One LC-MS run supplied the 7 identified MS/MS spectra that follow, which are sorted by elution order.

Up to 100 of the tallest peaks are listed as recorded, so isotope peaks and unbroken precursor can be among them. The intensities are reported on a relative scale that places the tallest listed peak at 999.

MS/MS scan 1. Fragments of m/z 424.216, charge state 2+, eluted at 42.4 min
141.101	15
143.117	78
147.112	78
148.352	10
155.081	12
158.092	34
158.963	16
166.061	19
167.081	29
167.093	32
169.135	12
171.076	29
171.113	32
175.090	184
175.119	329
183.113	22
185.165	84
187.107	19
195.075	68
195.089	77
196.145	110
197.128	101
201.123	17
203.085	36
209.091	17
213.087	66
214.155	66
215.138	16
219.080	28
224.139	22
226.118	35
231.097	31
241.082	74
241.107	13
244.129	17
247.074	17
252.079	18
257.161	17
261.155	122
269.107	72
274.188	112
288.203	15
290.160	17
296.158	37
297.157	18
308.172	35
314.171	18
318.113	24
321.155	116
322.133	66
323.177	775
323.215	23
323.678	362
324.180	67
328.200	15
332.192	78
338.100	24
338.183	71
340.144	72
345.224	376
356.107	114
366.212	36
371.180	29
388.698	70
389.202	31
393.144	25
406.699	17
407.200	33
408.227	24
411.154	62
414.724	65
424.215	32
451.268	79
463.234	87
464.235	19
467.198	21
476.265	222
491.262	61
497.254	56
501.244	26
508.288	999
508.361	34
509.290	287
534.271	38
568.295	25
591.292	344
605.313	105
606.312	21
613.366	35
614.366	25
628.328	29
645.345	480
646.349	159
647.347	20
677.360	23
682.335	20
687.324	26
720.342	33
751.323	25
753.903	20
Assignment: AMHGLYR, 99%
Monoisotopic mass: 846.4170 Da
Intensity explained: 56%
Species: Bdellovibrio bacteriovorus
Fragment annotation:
mz,ion
143.12,int(GL-CO)
158.09,y1-NH3
167.09,int(HG-CO)
171.11,int(GL)
175.09,a2
175.12,y1
195.09,int(HG)
203.09,b2
269.11,int(MH)
308.17,int(HGL)
321.16,y2-NH3
322.13,b3-H2O
323.18,y5^2+
323.68,y5^2+ M+1
324.18,y5^2+ M+2
338.18,y2
340.14,b3
388.70,y6^2+
389.20,y6^2+ M+1
424.22,p^2+
451.27,y3
491.26,y4-NH3
508.29,y4
509.29,y4 M+1
645.35,y5
646.35,y5 M+1
647.35,y5 M+2

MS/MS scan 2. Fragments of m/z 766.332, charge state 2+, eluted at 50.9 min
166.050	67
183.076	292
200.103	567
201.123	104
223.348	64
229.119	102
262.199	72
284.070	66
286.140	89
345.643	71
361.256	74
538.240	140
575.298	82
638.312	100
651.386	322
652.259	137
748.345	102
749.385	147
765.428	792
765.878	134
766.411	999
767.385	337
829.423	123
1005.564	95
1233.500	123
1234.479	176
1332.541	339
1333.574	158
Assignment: AQVTDTTYTC(+57.02)DEK, 90%
Monoisotopic mass: 1530.6508 Da
Intensity explained: 27%
Species: Bdellovibrio bacteriovorus
Fragment annotation:
mz,ion
183.08,b2-NH3
200.10,b2
201.12,int(VT)
652.26,y5
1233.50,y10
1332.54,y11

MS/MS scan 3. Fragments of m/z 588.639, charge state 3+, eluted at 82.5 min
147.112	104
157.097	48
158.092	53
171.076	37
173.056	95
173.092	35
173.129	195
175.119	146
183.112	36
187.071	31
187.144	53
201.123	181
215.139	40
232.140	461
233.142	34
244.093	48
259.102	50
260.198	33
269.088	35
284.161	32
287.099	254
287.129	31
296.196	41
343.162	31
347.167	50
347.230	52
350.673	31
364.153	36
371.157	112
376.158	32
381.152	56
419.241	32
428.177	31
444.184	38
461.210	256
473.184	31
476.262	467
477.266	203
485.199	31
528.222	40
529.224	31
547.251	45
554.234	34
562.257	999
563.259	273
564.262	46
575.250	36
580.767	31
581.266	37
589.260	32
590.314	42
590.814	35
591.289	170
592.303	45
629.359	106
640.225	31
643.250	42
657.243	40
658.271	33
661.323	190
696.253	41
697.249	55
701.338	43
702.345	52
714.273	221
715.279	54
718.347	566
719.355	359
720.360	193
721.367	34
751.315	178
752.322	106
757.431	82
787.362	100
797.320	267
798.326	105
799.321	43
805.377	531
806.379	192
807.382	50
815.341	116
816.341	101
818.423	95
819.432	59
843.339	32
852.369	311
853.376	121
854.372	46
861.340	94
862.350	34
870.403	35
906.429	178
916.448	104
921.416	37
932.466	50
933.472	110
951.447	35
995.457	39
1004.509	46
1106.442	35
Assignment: VTLSTSATANVENESLK, 90%
Monoisotopic mass: 1762.8949 Da
Intensity explained: 15%
Species: Bdellovibrio bacteriovorus
Fragment annotation:
mz,ion
147.11,y1
173.13,a2
183.11,b2-H2O
201.12,b2
260.20,y2
296.20,b3-H2O
347.23,y3
476.26,y4
477.27,y4 M+1
590.31,y5
701.34,y6-H2O
818.42,y7
819.43,y7 M+1
932.47,y8

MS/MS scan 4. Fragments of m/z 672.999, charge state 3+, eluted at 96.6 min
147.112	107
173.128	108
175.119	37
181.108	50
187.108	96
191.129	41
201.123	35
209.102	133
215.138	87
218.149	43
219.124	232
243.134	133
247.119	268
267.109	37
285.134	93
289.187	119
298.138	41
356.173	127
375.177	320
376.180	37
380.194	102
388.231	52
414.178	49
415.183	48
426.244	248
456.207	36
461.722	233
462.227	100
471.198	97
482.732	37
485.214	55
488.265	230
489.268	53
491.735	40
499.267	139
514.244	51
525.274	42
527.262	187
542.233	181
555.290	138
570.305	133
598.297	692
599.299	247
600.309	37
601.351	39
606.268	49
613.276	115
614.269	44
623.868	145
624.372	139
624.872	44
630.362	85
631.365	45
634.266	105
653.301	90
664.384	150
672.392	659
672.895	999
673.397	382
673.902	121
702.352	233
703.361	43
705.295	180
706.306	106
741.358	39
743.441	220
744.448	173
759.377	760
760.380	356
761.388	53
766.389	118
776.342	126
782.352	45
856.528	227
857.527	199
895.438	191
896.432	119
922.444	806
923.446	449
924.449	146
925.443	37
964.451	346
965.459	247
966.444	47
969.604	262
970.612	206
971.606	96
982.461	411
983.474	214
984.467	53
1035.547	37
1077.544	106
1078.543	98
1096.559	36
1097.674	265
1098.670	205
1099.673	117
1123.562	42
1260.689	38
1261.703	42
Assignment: LEFHAPAESIYGFEHAAK, 99%
Monoisotopic mass: 2015.9741 Da
Intensity explained: 50%
Species: Bdellovibrio bacteriovorus
Fragment annotation:
mz,ion
147.11,y1
181.11,int(HA-CO)
201.12,y2-NH3
209.10,int(HA)
215.14,a2
218.15,y2
243.13,b2
267.11,int(EH)
285.13,int(FH)
289.19,y3
298.14,int(PAE)
356.17,int(FHA)
380.19,y7^2+
414.18,int(EFH)
426.24,y4
461.72,y8^2+
462.23,y8^2+ M+1
471.20,int(GFEH)
482.73,b9-H2O^2+
485.21,int(EFHA)
491.74,b9^2+
499.27,a4
527.26,b4
555.29,y5
570.31,a5
598.30,b5
599.30,b5 M+1
653.30,y12-NH3^2+
702.35,y6
703.36,y6 M+1
741.36,y7-H2O
759.38,y7
760.38,y7 M+1
761.39,y7 M+2
766.39,b7
895.44,b8
922.44,y8
923.45,y8 M+1
924.45,y8 M+2
964.45,b9-H2O
965.46,b9-H2O M+1
982.46,b9
1077.54,b10-H2O
1078.54,b10-H2O M+1

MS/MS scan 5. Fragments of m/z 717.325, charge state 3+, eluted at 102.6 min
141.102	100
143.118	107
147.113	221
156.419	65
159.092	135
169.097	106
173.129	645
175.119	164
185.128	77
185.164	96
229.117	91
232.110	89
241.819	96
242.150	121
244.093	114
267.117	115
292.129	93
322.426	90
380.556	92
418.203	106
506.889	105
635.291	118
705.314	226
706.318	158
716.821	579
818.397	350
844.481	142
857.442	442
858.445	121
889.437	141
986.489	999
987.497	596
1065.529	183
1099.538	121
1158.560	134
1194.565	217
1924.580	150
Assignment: ANDTGEEYNGLPALATDENR, 90%
Monoisotopic mass: 2148.9560 Da
Intensity explained: 38%
Species: Bdellovibrio bacteriovorus
Fragment annotation:
mz,ion
175.12,y1
267.12,y4^2+
418.20,y3
705.31,y6
706.32,y6 M+1
818.40,y7
889.44,y8
986.49,y9
987.50,y9 M+1

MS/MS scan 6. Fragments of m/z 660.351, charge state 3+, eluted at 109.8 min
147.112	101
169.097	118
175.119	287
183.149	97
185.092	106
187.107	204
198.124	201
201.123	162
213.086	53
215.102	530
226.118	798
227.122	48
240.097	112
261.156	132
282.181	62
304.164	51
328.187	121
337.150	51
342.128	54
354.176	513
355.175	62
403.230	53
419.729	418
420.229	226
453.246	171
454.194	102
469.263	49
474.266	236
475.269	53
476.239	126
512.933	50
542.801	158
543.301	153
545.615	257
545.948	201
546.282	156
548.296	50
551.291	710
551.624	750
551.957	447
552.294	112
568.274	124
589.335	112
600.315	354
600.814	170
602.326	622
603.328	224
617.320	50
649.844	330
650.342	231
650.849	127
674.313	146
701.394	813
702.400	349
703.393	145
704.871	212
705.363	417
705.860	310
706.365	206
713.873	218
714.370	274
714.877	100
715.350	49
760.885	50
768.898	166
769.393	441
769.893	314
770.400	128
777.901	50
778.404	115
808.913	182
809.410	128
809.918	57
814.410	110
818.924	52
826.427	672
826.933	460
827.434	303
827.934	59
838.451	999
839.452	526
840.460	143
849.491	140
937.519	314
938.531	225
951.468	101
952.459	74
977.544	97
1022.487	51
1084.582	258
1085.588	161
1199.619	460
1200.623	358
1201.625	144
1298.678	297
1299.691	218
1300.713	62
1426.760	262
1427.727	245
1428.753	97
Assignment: VDLPQQVDFVHVQAVER, 99%
Monoisotopic mass: 1978.0272 Da
Intensity explained: 79%
Species: Bdellovibrio bacteriovorus
Fragment annotation:
mz,ion
175.12,y1
187.11,a2
198.12,int(PQ-CO)
215.10,b2
226.12,int(PQ)
227.12,int(PQ) M+1
304.16,y2
328.19,b3
354.18,int(PQQ)
403.23,y3
419.73,y7^2+
420.23,y7^2+ M+1
453.25,int(PQQV)
469.26,y8^2+
474.27,y4
475.27,y4 M+1
542.80,y9^2+
543.30,y9^2+ M+1
551.29,y14^3+
551.62,y14^3+ M+1
551.96,y14^3+ M+2
552.29,y14^3+ M+3
568.27,int(PQQVD)
600.32,y10^2+
600.81,y10^2+ M+1
602.33,y5
603.33,y5 M+1
649.84,y11^2+
650.34,y11^2+ M+1
650.85,y11^2+ M+2
701.39,y6
702.40,y6 M+1
704.87,y12-H2O^2+
705.36,y12-NH3^2+
705.86,y12-NH3^2+ M+1
706.37,y12-NH3^2+ M+2
713.87,y12^2+
714.37,y12^2+ M+1
714.88,y12^2+ M+2
768.90,y13-H2O^2+
769.39,y13-NH3^2+
769.89,y13-NH3^2+ M+1
770.40,y13-NH3^2+ M+2
777.90,y13^2+
826.43,y14^2+
826.93,y14^2+ M+1
827.43,y14^2+ M+2
827.93,y14^2+ M+3
838.45,y7
839.45,y7 M+1
840.46,y7 M+2
937.52,y8
1084.58,y9
1085.59,y9 M+1
1199.62,y10
1200.62,y10 M+1
1201.63,y10 M+2
1298.68,y11
1299.69,y11 M+1

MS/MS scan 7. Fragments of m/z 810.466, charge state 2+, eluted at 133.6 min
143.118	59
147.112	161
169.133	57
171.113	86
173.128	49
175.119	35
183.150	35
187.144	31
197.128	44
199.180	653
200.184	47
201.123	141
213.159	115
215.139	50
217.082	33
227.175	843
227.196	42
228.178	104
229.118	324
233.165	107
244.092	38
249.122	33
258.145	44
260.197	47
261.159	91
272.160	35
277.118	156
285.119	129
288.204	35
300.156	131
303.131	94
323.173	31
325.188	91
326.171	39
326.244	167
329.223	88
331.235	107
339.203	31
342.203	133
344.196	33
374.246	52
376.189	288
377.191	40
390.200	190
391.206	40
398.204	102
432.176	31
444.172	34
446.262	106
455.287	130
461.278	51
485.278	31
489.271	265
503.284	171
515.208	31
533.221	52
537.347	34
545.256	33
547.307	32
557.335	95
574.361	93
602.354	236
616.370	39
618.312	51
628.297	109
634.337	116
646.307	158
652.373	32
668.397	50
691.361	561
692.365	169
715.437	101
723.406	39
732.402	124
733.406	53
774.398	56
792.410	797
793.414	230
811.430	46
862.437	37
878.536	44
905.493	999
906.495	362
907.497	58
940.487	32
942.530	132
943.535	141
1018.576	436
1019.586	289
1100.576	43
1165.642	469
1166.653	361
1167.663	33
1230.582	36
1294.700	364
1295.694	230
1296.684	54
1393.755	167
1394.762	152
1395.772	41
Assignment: LLVEFIITGSTDAIK, 99%
Monoisotopic mass: 1618.9182 Da
Intensity explained: 80%
Species: Bdellovibrio bacteriovorus
Fragment annotation:
mz,ion
147.11,y1
187.14,int(IT-CO)
197.13,int(IT-H2O)
199.18,a2
200.18,a2 M+1
201.12,int(VE-CO)
213.16,int(LV)
215.14,int(IT)
217.08,int(TD)
227.18,b2
228.18,b2 M+1
229.12,int(VE)
233.17,int(FI-CO)
249.12,int(EF-CO)
260.20,y2
261.16,int(FI)
272.16,int(ITG)
277.12,int(EF)
300.16,int(DAI)
326.24,b3
331.24,y3
342.20,int(LVE)
374.25,int(FII)
376.19,int(VEF)
377.19,int(VEF) M+1
390.20,int(EFI)
391.21,int(EFI) M+1
446.26,y4
455.29,b4
489.27,int(LVEF)
503.28,int(EFII)
547.31,y5
574.36,a5
602.35,b5
634.34,y6
691.36,y7
692.37,y7 M+1
715.44,b6
774.40,y8-H2O
792.41,y8
793.41,y8 M+1
905.49,y9
906.50,y9 M+1
907.50,y9 M+2
1018.58,y10
1019.59,y10 M+1
1165.64,y11
1166.65,y11 M+1
1167.66,y11 M+2
1294.70,y12
1295.69,y12 M+1
1393.76,y13
1394.76,y13 M+1
1395.77,y13 M+2

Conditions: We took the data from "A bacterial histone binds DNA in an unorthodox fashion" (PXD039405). Experimental condition: organism: Bdellovibrio bacteriovorus; material: cells; extract: whole cell extract; method: Q Exactive, HCD, 120 min gradient. Protease: trypsin. Peptide fragmentation: HCD.